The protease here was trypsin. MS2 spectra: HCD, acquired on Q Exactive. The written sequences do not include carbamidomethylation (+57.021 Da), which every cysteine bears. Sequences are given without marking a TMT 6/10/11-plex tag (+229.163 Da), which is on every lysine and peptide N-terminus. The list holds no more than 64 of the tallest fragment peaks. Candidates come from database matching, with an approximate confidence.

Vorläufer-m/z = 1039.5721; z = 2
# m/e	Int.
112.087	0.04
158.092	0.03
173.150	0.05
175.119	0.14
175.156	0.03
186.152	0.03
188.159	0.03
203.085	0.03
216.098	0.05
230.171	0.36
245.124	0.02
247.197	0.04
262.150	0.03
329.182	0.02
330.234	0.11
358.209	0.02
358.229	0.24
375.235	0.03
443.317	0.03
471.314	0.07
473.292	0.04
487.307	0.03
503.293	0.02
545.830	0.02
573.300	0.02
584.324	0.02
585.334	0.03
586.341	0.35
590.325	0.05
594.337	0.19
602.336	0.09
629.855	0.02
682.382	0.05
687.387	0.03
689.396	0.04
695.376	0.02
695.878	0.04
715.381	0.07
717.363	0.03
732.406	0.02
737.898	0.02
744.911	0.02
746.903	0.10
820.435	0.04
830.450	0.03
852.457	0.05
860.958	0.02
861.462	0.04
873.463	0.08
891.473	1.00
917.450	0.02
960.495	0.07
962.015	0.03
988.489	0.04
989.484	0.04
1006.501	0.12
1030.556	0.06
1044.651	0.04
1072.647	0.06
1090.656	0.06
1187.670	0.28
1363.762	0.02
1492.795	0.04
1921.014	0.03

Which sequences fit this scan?
QLDEKDAMVSQLSR [near certain]

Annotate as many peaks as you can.
* 112.087 = imm R-NH3
* 158.092 = y1-NH3
* 175.119 = y1
* 203.085 = internal AM
* 216.098 = internal SQ
* 230.171 = intact tag
* 245.124 = y2-NH3
* 262.150 = y2
* 329.182 = internal SQL
* 330.234 = a1
* 358.209 = y3-NH3
* 358.229 = b1
* 375.235 = y3
* 443.317 = a2
* 471.314 = b2
* 473.292 = internal KD
* 487.307 = internal EK
* 503.293 = y4
* 573.300 = y5-NH3
* 584.324 = internal DEK-H2O
* 586.341 = b3
* 590.325 = y5
* 602.336 = internal DEK
* 629.855 = b7^2
* 682.382 = y10^2
* 687.387 = a4
* 689.396 = y6
* 695.376 = b8^2
* 715.381 = b4
* 717.363 = internal DEKD
* 737.898 = y11-H2O^2
* 744.911 = b9^2
* 746.903 = y11^2
* 820.435 = y7
* 852.457 = b11^2
* 860.958 = y13^2
* 861.462 = y13^2 isotope
* 873.463 = y8-H2O
* 891.473 = y8
* 988.489 = y9-H2O
* 989.484 = y9-H2O isotope
* 1006.501 = y9
* 1030.556 = precursor-H2O^2
* 1044.651 = a5
* 1072.647 = b5
* 1187.670 = b6
* 1363.762 = y10
* 1492.795 = y11

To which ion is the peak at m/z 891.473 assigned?
At m/z 891.473 the ion is y8, which denotes the last 8 residues (AMVSQLSR), charge 1+.